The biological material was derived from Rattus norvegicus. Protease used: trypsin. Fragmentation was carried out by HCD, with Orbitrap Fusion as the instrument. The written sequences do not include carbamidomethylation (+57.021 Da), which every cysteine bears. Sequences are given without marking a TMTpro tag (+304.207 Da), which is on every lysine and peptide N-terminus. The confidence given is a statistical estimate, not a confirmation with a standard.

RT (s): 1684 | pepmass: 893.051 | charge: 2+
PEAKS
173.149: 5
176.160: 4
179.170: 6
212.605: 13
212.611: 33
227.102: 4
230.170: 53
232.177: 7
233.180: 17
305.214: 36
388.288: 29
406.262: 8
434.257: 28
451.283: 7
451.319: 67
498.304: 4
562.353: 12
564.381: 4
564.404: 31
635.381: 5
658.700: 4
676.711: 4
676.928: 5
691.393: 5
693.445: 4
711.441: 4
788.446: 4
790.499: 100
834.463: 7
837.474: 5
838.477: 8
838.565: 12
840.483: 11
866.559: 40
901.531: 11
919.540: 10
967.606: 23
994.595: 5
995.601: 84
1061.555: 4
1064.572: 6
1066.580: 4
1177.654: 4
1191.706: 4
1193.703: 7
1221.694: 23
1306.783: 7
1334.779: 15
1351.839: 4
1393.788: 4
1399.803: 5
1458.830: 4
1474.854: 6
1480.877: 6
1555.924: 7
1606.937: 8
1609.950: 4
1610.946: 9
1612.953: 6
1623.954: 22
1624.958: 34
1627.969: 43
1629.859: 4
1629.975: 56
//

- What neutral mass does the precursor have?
  1784.087 Da; that is (m/z − 1.00728) times 2.

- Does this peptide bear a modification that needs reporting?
  Negative.

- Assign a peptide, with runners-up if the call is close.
  1. EKEPELK [99%]

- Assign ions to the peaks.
  790.499: y4 | 995.601: b3 | 451.319: y1 | 866.559: b2 | 305.214: tag ion | 564.404: y2 | 434.257: b1 | 1221.694: b5 | 967.606: a3 | 1334.779: b6 | 562.353: int. KE | 838.565: a2 | 901.531: y5-18 | 919.540: y5 | 406.262: a1 | 1193.703: a5 | 1306.783: a6 | 693.445: y3 | 1351.839: y6 | 788.446: int. KEPE | 227.102: int. EP

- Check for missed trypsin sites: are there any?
  Yes: after K2 (1 in all).

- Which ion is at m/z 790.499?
  The ion at m/z 790.499 is y4, corresponding to the last 4 residues (PELK), charge 1+.